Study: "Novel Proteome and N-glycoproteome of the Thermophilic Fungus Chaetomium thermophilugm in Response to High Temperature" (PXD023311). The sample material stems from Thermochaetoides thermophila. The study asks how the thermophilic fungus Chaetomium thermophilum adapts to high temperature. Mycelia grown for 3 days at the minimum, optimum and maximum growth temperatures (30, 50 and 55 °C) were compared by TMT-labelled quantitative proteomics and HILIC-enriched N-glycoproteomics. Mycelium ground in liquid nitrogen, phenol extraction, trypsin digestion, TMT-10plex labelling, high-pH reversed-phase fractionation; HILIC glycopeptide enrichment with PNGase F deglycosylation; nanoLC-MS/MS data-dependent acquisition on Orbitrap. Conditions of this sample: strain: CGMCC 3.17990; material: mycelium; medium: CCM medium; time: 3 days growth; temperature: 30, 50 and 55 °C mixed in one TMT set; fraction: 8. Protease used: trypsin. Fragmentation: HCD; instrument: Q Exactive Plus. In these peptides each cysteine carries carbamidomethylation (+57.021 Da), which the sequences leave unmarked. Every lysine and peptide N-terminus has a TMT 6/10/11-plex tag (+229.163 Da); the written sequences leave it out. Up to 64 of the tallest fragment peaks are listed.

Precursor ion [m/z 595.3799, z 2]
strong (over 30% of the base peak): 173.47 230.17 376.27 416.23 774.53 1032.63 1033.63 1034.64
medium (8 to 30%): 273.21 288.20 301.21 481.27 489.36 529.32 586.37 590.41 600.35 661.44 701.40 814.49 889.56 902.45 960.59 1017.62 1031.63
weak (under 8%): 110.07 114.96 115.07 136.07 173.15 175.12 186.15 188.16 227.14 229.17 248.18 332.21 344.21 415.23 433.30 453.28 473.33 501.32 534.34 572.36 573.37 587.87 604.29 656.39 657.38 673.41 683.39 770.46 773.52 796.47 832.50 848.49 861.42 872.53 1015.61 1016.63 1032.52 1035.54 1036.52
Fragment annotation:
230.17: intact tag
273.21: a1+
301.21: b1+
376.27: y1+
416.23: b2+
489.36: y2+
501.32: a3+
529.32: b3+
572.36: a4+
586.37: p-H2O++
590.41: y3+
600.35: b4+
661.44: y4+
673.41: a5+
683.39: b5-H2O+
701.40: b5+
774.53: y5+
796.47: b6-H2O+
814.49: b6+
872.53: y6-NH3+
889.56: y6+
Possible sequences:
* ADLATLK (confidence 0.99)
PTMs: only the fixed ones | Error: -2.6 ppm | Cleavages seen: 6 of 6 | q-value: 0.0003 | Protein's organism: Chaetomium thermophilum | Observed mass: 1188.745 Da